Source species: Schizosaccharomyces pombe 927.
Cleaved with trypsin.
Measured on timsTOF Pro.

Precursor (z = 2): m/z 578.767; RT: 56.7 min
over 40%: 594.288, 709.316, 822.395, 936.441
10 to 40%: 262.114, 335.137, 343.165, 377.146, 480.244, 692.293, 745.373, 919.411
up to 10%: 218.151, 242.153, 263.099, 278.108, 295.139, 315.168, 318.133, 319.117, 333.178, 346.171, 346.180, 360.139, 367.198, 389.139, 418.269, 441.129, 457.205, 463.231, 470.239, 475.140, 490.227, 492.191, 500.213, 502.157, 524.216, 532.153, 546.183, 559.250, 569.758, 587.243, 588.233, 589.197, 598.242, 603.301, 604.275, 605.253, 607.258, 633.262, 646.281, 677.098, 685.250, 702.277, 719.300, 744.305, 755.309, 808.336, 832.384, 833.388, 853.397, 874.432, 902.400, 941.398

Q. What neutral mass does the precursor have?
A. 1155.519 Da, obtained as 2 × (m/z − 1.00728).

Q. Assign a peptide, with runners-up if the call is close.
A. GYNLDNFDAK - confident

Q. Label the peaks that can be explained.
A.
218.151 y2
315.168 y3-H2O
333.178 y3
335.137 b3
377.146 int(DNF)
457.205 int(NLDN)
480.244 y4
490.227 int(LDNF)
569.758 precursor-H2O++
594.288 y5
692.293 y6-NH3
709.316 y6
822.395 y7
919.411 y8-NH3
936.441 y8